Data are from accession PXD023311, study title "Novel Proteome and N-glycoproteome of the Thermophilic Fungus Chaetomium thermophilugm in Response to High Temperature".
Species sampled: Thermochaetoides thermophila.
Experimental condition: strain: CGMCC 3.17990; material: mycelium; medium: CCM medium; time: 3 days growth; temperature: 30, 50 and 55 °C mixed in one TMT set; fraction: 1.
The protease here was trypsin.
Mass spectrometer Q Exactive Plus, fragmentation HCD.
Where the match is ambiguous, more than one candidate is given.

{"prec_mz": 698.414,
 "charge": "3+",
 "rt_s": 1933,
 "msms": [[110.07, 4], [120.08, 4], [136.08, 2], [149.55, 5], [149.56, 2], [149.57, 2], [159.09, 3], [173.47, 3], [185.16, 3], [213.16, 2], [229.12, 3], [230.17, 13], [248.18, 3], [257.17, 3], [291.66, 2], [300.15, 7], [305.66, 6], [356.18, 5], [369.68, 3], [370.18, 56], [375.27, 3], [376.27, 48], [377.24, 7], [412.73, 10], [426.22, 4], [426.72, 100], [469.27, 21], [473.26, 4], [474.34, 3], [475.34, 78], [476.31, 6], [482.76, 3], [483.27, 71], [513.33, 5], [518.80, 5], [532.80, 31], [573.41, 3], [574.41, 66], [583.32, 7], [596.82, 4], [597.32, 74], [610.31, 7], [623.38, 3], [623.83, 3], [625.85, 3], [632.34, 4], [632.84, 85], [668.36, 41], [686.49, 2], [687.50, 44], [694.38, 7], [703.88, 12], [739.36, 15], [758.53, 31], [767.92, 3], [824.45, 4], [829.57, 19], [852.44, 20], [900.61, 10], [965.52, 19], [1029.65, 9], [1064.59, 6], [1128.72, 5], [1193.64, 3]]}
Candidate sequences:
- (tmt)-NEHELIVEAAALVVK(tmt): 0.99
Molecular formula: C89[13C]8H163N21[15N]2O27
Explained intensity: 86%
Measured neutral mass: 2092.220 Da
Order not shown by the fragments: N1-E2
Fragment matches: 376.27 [y1], 475.34 [y2], 574.41 [y3], 687.50 [y4], 758.53 [y5], 829.57 [y6], 900.61 [y7], 1029.65 [y8], 1128.72 [y9], 473.26 [b2], 610.31 [b3], 305.66 [b3^2+], 739.36 [b4], 370.18 [b4^2+], 852.44 [b5], 426.72 [b5^2+], 965.52 [b6], 483.27 [b6^2+], 1064.59 [b7], 532.80 [b7^2+], 1193.64 [b8], 597.32 [b8^2+], 632.84 [b9^2+], 668.36 [b10^2+], 703.88 [b11^2+], 623.83 [b9-H2O^2+], 185.16 [internal-IV-CO], 213.16 [internal-IV], 229.12 [internal-VE], 300.15 [internal-VEA], 110.07 [imm. H], 230.17 [intact tag]